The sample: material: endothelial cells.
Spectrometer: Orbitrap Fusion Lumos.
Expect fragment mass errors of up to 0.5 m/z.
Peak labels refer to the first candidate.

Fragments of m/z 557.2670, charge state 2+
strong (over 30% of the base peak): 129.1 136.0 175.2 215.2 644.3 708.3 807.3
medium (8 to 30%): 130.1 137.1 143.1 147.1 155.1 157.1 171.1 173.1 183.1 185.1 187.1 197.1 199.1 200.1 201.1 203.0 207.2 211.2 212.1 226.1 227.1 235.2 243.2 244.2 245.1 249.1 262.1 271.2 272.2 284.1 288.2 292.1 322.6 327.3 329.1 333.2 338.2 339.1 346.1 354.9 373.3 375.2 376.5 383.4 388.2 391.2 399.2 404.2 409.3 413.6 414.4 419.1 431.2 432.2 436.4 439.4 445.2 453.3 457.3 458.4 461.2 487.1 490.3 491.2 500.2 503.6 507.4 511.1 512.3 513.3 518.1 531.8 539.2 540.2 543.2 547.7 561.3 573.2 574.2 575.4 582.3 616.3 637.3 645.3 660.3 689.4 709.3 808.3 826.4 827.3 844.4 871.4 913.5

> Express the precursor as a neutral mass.
Neutral mass = 2 × (m/z − 1.00728) = 1112.519 Da.

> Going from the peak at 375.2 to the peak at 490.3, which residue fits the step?
A gap of 115.1 fits aspartate (D), residue mass 115.0.

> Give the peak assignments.
175.2: y1
262.1: y2
375.2: y3
490.3: y4
637.3: y5
708.3: y6
871.4: y7
243.2: b2
157.1: y1-H2O
388.2: b3-H2O
215.2: a2
136.0: Imm-Y
709.3: y6 13C

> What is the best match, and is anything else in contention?
ELYAM[Oxidation]DISR
ID confidence: near certain, 99%
Could also be: none

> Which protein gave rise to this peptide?
Cordon-bleu protein-like 1 (Cobll1, Q3UMF0), residues 256 to 264.

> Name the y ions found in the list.
y1, y2, y3, y4, y5, y6 and y7.